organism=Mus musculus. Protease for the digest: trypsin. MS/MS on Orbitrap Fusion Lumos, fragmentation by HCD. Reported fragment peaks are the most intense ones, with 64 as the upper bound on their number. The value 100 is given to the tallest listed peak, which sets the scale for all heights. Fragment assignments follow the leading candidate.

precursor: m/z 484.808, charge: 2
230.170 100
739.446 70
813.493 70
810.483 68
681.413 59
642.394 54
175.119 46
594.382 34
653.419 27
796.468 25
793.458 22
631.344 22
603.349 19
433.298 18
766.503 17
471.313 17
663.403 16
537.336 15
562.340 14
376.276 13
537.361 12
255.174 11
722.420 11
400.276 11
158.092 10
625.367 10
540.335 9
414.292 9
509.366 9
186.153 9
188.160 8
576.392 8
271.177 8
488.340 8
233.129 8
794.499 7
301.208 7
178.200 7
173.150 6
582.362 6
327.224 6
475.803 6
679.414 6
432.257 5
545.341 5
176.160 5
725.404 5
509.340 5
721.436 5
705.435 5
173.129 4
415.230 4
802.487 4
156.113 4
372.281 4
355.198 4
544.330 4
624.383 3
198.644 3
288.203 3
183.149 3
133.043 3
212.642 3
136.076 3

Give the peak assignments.
175.12: y1 +R | 288.20: y2 +L | 432.26: y4 +GS | 545.34: y5 +L | 642.39: y6 +P | 327.22: b1 +(tmt)-P | 537.36: b3 +PL | 594.38: b4 +G | 681.41: b5 +S | 794.50: b6 +L | 158.09: y1-NH3 | 271.18: y2-NH3 | 415.23: y4-NH3 | 624.38: y6-H2O | 625.37: y6-NH3 | 663.40: b5-H2O | 509.37: a3 | 653.42: a5 | 766.50: a6 | 475.80: p-H2O^2 | 355.20: internal PLGS | 230.17: whole tag

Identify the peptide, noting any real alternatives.
(tmt)-PPLGSLR
Estimated probability: 99%

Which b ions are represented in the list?
b1, b3, b4, b5 and b6.

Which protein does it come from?
Liver carboxylesterase 1 (Ces1, Q8VCC2), residues 58 to 64 (shared; other genes: 7).

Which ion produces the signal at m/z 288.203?
Ion y2 is the peak at m/z 288.203: the last 2 residues (LR), charge 1+.